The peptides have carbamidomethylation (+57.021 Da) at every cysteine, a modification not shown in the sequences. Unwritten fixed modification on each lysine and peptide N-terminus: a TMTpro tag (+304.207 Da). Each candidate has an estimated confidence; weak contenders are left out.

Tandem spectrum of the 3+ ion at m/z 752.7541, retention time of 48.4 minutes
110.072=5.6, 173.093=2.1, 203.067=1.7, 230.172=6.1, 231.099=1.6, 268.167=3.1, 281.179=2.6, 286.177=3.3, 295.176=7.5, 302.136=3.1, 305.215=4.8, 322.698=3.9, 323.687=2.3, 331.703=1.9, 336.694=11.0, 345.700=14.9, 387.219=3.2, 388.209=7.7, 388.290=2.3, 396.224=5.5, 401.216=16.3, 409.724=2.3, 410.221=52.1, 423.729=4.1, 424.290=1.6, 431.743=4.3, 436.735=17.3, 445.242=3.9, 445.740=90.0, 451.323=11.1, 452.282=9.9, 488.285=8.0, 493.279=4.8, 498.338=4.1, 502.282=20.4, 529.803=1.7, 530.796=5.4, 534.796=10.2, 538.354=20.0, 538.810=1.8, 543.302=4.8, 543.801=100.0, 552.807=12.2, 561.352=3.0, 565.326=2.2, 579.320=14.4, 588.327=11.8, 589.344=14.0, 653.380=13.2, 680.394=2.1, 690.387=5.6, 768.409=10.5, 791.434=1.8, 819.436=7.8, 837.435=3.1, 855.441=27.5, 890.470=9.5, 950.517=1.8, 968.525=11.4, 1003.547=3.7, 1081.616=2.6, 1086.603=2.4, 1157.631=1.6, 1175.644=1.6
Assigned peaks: 451.323 = y1 +K | 538.354 = y2 +S | 653.380 = y3 +D | 768.409 = y4 +D | 855.441 = y5 +S | 968.525 = y6 +L | 1081.616 = y7 +L | 452.282 = b1 +F | 589.344 = b2 +H | 295.176 = b2++ | 690.387 = b3 +T | 345.700 = b3++ | 819.436 = b4 +E | 410.221 = b4++ | 890.470 = b5 +A | 445.740 = b5++ | 502.282 = b6++ +L | 552.807 = b7++ +T | 1175.644 = b8 +A | 588.327 = b8++ | 837.435 = y5-H2O | 950.517 = y6-H2O | 336.694 = b3-H2O++ | 401.216 = b4-H2O++ | 436.735 = b5-H2O++ | 493.279 = b6-H2O++ | 1086.603 = b7-H2O | 543.801 = b7-H2O++ | 1157.631 = b8-H2O | 579.320 = b8-H2O++ | 424.290 = a1 | 561.352 = a2 | 173.093 = internal TA | 203.067 = internal SD | 231.099 = internal TE | 268.167 = internal ALT-H2O | 286.177 = internal ALT | 302.136 = internal TEA | 110.072 = imm. H | 305.215 = tag ion
Shortlist: {"FHTEALTALLSDDSK": "very strong"}
Bonds covered: 14 of 14; Protein match: Eukaryotic peptide chain release factor subunit 1 (Etf1, Q8BWY3); Residues: 131-145

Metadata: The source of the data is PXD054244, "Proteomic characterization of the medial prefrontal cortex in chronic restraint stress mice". The sample comes from Mus musculus. Sample conditions: material: medial prefrontal cortex. The proteins had been digested by trypsin. MS/MS acquired on Orbitrap Fusion Lumos.